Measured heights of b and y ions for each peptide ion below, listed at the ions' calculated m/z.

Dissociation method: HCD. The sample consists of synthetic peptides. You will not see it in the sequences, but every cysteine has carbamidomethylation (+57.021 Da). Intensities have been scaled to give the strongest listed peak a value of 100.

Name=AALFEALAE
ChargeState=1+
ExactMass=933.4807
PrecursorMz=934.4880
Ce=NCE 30
#|M/Z|abundance|Ion
1|143.081|5.00|b2
2|148.060|3.00|y1
3|219.098|16.00|y2
4|256.166|72.02|b3
5|403.234|30.00|b4
6|532.277|68.99|b5
7|603.314|100.00|b6
8|716.398|23.00|b7
9|787.435|4.00|b8
//

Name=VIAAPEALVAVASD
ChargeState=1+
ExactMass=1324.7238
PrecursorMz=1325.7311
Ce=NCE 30
#|M/Z|abundance|Ion
1|213.160|5.00|b2
2|284.197|24.00|b3
3|355.234|24.00|b4
4|462.219|1.00|y5
5|581.329|91.02|b6
6|652.366|100.00|b7
7|765.451|43.99|b8
8|864.519|39.99|b9
9|935.556|27.00|b10
10|971.504|3.00|y10
11|1034.625|6.00|b11
//

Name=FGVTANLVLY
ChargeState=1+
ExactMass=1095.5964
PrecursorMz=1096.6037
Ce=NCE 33
#|M/Z|abundance|Ion
1|182.081|8.54|y1
2|205.097|18.30|b2
3|295.165|10.97|y2
4|304.166|34.16|b3
5|405.213|25.61|b4
6|476.250|21.95|b5
7|590.293|32.93|b6
8|703.377|100.00|b7
9|802.446|25.61|b8
//